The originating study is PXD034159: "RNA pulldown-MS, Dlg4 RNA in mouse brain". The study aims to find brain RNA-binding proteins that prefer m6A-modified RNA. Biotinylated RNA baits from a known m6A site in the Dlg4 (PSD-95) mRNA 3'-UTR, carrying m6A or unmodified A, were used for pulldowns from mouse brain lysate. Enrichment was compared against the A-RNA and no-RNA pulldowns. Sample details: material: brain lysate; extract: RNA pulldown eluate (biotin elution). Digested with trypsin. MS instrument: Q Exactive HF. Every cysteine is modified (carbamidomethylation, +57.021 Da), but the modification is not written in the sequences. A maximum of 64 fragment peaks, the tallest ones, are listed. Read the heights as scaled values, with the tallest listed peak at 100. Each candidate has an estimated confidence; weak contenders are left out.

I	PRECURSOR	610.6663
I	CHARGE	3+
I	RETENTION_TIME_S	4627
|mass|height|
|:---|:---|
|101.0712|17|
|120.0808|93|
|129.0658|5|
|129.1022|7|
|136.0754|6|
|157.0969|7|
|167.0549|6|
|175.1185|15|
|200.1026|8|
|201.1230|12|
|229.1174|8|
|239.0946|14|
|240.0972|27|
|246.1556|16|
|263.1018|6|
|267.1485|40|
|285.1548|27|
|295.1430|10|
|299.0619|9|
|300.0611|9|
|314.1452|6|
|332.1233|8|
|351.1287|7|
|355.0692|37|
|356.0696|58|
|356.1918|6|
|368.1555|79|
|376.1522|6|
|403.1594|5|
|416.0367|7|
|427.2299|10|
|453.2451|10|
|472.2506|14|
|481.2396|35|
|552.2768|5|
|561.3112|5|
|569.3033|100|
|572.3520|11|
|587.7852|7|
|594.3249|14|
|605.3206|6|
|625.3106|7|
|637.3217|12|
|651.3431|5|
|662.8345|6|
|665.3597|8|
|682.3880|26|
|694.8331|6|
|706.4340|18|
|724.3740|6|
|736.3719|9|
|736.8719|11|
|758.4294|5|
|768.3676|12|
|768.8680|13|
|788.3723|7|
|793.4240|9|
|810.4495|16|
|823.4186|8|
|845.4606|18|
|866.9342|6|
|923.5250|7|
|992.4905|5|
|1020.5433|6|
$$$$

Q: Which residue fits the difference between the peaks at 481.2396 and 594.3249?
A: Observed difference: 113.0853. Matching residue: leucine or isoleucine (L/I). Residue mass: 113.0841.

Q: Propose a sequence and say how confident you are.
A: {"[-17.0265]-QQQLLAQNLQLPPEAR": "confident"}

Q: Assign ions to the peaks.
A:
- 175.12: y1
- 246.16: y2
- 472.25: y4
- 569.30: y5
- 285.15: y5++
- 682.39: y6
- 810.45: y7
- 923.53: y8
- 240.10: b2
- 368.16: b3
- 481.24: b4
- 594.32: b5
- 665.36: b6
- 793.42: b7
- 1020.54: b9
- 552.28: y5-NH3
- 351.13: b3-NH3
- 453.25: a4
- 200.10: int(AQ)
- 314.15: int(AQN)
- 356.19: int(QNL)
- 427.23: int(LAQN)
- 101.07: imm(Q)

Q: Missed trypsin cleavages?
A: No missed sites.

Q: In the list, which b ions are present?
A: b2, b3, b4, b5, b6, b7 and b9.